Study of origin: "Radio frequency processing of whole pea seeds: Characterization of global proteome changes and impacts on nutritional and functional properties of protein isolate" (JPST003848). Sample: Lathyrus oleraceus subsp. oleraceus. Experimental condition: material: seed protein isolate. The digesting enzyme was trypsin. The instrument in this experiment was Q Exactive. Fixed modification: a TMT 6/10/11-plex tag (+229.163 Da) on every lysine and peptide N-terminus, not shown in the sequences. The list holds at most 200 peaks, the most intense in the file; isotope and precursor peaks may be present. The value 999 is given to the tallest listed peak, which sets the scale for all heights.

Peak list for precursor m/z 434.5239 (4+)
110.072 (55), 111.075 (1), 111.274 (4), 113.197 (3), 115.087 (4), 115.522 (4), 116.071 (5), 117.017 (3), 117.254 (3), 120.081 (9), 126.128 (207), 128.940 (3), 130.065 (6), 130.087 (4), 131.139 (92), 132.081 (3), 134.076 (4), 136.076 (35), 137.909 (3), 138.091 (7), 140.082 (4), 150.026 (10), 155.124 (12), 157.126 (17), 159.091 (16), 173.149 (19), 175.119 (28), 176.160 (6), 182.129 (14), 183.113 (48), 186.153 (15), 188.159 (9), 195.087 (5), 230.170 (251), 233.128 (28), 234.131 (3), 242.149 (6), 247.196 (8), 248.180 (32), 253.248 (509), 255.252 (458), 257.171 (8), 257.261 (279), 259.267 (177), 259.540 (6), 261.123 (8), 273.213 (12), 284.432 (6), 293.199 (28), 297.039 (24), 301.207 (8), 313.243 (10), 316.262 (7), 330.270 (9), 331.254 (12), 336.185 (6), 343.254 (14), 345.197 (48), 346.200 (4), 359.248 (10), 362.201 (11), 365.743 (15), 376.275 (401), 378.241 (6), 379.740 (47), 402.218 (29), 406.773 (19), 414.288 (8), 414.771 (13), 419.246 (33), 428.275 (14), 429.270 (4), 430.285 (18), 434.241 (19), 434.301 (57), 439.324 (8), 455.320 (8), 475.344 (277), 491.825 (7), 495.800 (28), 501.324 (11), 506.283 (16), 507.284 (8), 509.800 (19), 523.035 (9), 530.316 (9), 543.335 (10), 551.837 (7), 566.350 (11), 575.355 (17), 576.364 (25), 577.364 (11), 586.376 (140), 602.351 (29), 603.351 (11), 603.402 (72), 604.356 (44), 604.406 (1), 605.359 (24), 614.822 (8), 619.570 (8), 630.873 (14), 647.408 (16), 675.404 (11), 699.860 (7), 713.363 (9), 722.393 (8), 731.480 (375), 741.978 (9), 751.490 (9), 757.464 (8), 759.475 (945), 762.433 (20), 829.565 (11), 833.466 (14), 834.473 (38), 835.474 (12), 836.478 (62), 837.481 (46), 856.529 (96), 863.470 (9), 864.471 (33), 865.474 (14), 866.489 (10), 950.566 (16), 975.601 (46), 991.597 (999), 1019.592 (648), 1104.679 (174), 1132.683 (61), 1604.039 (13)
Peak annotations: 991.60 (a5) | 759.48 (b3) | 1019.59 (b5) | 376.28 (y1) | 731.48 (a3) | 475.34 (y2) | 230.17 (tag ion) | 126.13 (reporter ion) | 1104.68 (a6) | 586.38 (y3-NH3) | 856.53 (b4) | 131.14 (reporter ion) | 603.40 (y3) | 1132.68 (b6) | 345.20 (b1) | 136.08 (immonium Y) | 402.22 (b2) | 233.13 (internal PY-CO) | 630.87 (b7^2) | 675.40 (internal GKPY) | 359.25 (y1-NH3) | 261.12 (internal PY) | 455.32 (internal KP) | 242.15 (internal IQ) | 346.20 (b1+i) | 234.13 (internal PY-CO+i) | 604.41 (y3+i)
Peptide call: DGKPYIQVK
Chance of being right: 99%
Modified residues: only the fixed ones
Molecular formula: C72[13C]12H138N15[15N]3O20
Theoretical neutral mass: 1734.0648 Da
Precursor mass error: +1.0 ppm
Cleavages seen: 8 of 8
Stretches of unproven order: none